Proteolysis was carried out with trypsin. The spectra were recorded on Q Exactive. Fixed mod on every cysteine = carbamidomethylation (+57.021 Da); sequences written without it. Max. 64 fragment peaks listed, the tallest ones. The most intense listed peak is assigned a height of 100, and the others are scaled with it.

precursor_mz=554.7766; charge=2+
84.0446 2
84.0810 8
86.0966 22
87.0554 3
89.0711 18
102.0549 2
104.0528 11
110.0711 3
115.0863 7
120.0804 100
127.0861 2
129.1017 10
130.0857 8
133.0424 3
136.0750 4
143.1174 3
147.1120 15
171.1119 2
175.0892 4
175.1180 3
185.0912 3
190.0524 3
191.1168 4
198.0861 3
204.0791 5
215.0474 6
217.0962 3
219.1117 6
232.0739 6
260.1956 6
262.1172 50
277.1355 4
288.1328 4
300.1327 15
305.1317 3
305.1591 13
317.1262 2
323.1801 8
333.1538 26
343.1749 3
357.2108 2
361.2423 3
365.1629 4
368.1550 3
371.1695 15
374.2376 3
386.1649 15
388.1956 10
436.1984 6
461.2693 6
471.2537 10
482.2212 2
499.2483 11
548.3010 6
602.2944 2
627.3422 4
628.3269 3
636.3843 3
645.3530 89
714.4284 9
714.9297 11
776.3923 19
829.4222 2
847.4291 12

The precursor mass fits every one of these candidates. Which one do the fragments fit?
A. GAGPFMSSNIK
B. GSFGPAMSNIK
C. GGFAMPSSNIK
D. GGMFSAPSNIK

C
Looking at matched b and y ions, we get 5 for A, 4 for B, 11 for C and 4 for D.

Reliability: 99%
Ions assigned: 147.1120 (y1), 260.1956 (y2), 374.2376 (y3), 461.2693 (y4), 548.3010 (y5), 645.3530 (y6), 323.1801 (y6²⁺), 776.3923 (y7), 847.4291 (y8), 262.1172 (b3), 333.1538 (b4), 129.1017 (y1-H2O), 130.0857 (y1-NH3), 357.2108 (y3-NH3), 627.3422 (y6-H2O), 628.3269 (y6-NH3), 829.4222 (y8-H2O), 87.0554 (a2), 305.1591 (a4), 185.0912 (internal PS), 191.1168 (internal FA-CO), 219.1117 (internal FA), 386.1649 (internal PSSN), 499.2483 (internal PSSNI), 84.0810 (immonium K-NH3), 86.0966 (immonium L/I), 104.0528 (immonium M), 120.0804 (immonium F)